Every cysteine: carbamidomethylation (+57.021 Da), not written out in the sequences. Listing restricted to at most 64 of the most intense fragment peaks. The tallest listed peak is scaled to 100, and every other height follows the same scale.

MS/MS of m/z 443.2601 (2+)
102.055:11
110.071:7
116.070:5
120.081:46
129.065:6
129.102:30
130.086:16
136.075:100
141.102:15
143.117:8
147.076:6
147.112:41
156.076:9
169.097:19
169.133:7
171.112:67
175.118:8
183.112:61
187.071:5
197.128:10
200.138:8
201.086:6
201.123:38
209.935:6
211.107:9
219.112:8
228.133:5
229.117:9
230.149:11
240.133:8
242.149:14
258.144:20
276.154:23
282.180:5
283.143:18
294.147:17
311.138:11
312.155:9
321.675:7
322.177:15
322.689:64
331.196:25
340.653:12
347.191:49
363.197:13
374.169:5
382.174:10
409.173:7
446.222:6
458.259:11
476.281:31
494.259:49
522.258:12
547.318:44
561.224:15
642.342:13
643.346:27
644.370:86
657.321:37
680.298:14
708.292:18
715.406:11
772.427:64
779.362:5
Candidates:
1. IGAPALTSR	high
Modified residues: none; Chemical formula: C38H68N12O12; Error: -2.6 ppm; Share of listed intensity explained: 31%; Backbone bonds with an ion: 7 of 8; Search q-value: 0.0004; Source protein: Serine hydroxymethyltransferase (LOC116294984, A0A6P8HQA2); Precursor neutral mass: 884.506 Da
Fragment matches: [(175.118, "y1"), (363.197, "y3"), (476.281, "y4"), (547.318, "y5"), (644.370, "y6"), (322.689, "y6++"), (715.406, "y7"), (772.427, "y8"), (171.112, "b2"), (242.149, "b3"), (143.117, "a2"), (240.133, "internal-APA"), (282.180, "internal-PAL")]

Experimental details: The sample was taken from Actinia fragacea. Enzyme: trypsin. These are HCD spectra acquired on Q Exactive HF.